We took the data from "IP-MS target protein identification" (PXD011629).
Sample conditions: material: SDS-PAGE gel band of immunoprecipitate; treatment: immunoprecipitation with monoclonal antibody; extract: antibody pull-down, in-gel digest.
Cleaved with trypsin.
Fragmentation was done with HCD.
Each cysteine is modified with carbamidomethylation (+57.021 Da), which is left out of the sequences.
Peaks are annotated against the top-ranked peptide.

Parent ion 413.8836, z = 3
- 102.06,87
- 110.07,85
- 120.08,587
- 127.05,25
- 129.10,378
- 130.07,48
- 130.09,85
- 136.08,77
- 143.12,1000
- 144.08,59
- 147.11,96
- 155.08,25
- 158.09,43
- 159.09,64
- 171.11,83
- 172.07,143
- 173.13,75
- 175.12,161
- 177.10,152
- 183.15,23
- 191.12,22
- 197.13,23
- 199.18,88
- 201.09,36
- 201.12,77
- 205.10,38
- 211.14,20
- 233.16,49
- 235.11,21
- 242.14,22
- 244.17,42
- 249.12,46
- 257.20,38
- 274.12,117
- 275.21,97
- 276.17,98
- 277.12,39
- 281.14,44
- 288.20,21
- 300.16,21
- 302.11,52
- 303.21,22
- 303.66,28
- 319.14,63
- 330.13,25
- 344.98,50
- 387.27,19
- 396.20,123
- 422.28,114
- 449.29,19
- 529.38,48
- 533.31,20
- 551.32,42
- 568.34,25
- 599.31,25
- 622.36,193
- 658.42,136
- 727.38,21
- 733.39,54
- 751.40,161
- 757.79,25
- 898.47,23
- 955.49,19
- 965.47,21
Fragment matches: 102.06 is imm. E, 120.08 is imm. F, 129.10 is y(1)-H2O+, 130.09 is y(1)-NH3+, 143.12 is a(2)+, 144.08 is int(NG-CO), 147.11 is y(1)+, 171.11 is b(2)+, 172.07 is int(NG), 177.10 is int(GF-CO), 201.09 is int(EA), 205.10 is int(GF), 249.12 is int(FE-CO), 257.20 is y(2)-H2O+, 275.21 is y(2)+, 276.17 is int(FK), 277.12 is int(FE), 319.14 is int(NGF), 330.13 is int(EAE), 422.28 is y(3)+, 533.31 is y(4)-H2O+, 551.32 is y(4)+, 622.36 is y(5)+, 733.39 is y(6)-H2O+, 751.40 is y(6)+, 898.47 is y(7)+, 955.49 is y(8)+
Hits:
1. GINGFEAEFKK (high, 99%)
PTMs: none; Formula: C57H86N14O17; Calculated monoisotopic mass: 1238.6295 Da; Share of listed intensity explained: 68%; Backbone bonds with an ion: 9 of 10; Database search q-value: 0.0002; Measured neutral mass: 1238.629 Da; Stretches of unproven order: G1-I2